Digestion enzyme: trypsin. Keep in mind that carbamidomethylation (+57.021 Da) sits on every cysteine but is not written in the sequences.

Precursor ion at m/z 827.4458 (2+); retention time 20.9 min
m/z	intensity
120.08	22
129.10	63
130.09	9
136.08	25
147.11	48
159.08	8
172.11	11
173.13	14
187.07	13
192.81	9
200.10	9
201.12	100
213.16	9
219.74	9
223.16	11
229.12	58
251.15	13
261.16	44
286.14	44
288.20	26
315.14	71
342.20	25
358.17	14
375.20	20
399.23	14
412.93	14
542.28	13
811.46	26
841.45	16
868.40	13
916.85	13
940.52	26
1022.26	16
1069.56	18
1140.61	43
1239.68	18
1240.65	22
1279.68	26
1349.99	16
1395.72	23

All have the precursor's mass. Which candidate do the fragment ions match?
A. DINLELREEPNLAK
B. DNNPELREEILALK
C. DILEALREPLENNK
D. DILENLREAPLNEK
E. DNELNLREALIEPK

Option C. Matched b and y ions: 2 for A, 1 for B, 9 for C, 3 for D and 1 for E.

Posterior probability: 99%
Identified fragments:
- y1-H2O, 129.10
- y1-NH3, 130.09
- y1, 147.11
- a2, 201.12
- b2, 229.12
- y2, 261.16
- b3, 342.20
- y3-NH3, 358.17
- y3, 375.20
- internal-LRE, 399.23
- b5, 542.28
- b7, 811.46
- b8, 940.52
- b11, 1279.68